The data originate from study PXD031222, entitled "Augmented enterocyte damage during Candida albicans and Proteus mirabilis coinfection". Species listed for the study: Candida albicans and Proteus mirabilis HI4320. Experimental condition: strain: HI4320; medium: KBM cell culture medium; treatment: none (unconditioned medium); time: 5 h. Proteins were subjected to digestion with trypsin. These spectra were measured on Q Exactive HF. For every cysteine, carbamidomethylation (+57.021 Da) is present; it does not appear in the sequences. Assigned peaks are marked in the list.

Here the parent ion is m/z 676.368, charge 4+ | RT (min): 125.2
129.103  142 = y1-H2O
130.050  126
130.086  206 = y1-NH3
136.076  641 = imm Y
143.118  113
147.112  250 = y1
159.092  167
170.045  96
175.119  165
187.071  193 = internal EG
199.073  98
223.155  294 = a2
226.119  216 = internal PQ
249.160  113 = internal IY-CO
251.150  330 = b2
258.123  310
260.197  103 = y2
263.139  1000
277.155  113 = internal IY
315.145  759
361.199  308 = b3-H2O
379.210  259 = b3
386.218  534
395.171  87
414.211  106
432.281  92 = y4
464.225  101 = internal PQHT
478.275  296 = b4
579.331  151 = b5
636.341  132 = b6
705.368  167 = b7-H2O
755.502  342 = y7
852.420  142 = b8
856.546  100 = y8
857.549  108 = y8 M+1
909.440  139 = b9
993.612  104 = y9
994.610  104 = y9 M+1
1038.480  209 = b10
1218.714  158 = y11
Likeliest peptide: HIQVTGSEGELGIYPQHTPLLTAIK
Match confidence: 99%
Next best: none
Mods: none | Chemical formula: C122H196N32O37 | Calculated monoisotopic mass: 2701.4439 Da | Intensity explained: 61% | Cleavages seen: 15 of 24 | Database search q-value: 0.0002 | Protein: ATP synthase epsilon chain (atpC, B4F0E8) | Position in protein: 24-48 | Organism: Proteus mirabilis | Precursor neutral mass: 2701.443 Da | Residues the ladder does not order: H1-I2, S7-E8, L11-Y14, P15-Q16, P19-L21, T22-A23